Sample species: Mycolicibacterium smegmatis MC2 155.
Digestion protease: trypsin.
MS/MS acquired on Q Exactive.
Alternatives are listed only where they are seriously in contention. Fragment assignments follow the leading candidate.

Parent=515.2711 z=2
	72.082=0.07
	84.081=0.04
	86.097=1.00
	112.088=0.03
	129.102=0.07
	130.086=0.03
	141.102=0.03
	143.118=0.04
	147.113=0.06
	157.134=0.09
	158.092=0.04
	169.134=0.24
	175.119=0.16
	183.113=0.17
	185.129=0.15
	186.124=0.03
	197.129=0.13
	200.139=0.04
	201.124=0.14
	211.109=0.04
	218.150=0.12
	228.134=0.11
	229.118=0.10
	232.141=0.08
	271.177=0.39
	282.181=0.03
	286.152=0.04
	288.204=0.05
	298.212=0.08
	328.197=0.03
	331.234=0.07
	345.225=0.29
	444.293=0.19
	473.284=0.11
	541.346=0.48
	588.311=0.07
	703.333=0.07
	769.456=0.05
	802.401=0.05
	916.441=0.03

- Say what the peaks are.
  - y(1) +R, 175.119
- y(4) +GIQ, 473.284
- y(5) +D, 588.311
- y(6) +D, 703.333
- y(7) +V, 802.401
- y(8) +N, 916.441
- b(2) +IN, 228.134
- y(1)-NH3, 158.092
- y(2)-NH3, 286.152
- b(2)-NH3, 211.109
- a(2), 200.139
- imm. V, 72.082
- imm. L/I, 86.097
- imm. R-NH3, 112.088

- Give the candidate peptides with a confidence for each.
  INVDDGIQR - 0.99

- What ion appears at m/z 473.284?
  It is y(4) at m/z 473.284: the last 4 residues (GIQR), charge 1+.

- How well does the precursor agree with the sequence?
  Compared with the calculated m/z (515.2698), the error amounts to +2.5 ppm.

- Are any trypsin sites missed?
  Missed sites: 0.

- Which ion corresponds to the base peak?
  m/z 86.097 represents imm. L/I, namely the immonium ion of leucine or isoleucine.